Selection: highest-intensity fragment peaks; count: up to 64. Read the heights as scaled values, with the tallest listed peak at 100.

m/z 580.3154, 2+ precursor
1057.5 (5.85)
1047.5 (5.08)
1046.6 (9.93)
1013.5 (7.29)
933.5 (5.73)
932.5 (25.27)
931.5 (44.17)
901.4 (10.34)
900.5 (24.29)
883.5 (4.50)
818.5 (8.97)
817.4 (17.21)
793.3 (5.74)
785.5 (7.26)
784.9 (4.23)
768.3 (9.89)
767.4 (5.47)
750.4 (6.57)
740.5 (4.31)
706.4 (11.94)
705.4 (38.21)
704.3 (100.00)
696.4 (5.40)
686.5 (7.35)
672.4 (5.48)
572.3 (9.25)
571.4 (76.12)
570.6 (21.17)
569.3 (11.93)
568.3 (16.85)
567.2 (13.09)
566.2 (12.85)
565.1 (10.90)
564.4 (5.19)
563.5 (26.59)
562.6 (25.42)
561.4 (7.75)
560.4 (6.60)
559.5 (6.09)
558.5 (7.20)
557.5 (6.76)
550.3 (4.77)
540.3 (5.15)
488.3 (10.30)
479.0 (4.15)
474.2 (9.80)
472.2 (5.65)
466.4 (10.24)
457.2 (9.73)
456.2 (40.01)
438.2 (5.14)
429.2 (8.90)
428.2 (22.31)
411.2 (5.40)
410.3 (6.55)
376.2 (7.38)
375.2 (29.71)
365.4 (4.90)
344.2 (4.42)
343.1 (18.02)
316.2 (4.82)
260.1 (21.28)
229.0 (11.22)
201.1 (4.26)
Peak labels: 260.1 y2 +LK, 375.2 y3 +D, 488.3 y4 +I, 704.3 y6 +ES, 817.4 y7 +I, 931.5 y8 +N, 466.4 y8 2+, 1046.6 y9 +D, 229.0 b2 +ID, 343.1 b3 +N, 456.2 b4 +I, 672.4 b6 +ES, 785.5 b7 +I, 900.5 b8 +D, 1013.5 b9 +L, 438.2 b4-H2O, 567.2 b5-H2O, 568.3 b5-NH3, 767.4 b7-H2O, 768.3 b7-NH3, 883.5 b8-NH3, 201.1 a2, 428.2 a4, 571.4 parent-H2O 2+, 376.2 y3 isotope, 457.2 b4 isotope, 705.4 y6 isotope, 818.5 y7 isotope, 901.4 b8 isotope, 932.5 y8 isotope, 1047.5 y9 isotope
Top hit: IDNIESIDLK (confidence 99%)
Chemical formula: C50H86N12O19; Theoretical neutral mass: 1158.6132 Da; Intensity explained: 69%; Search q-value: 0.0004

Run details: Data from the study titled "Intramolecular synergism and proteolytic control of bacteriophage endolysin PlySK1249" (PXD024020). Species in the dataset: Streptococcus agalactiae FSL S3-026 and Streptococcus dysgalactiae subsp. equisimilis SK1249. Proteins were proteolysed with trypsin. Fragment tolerance: 0.5 m/z.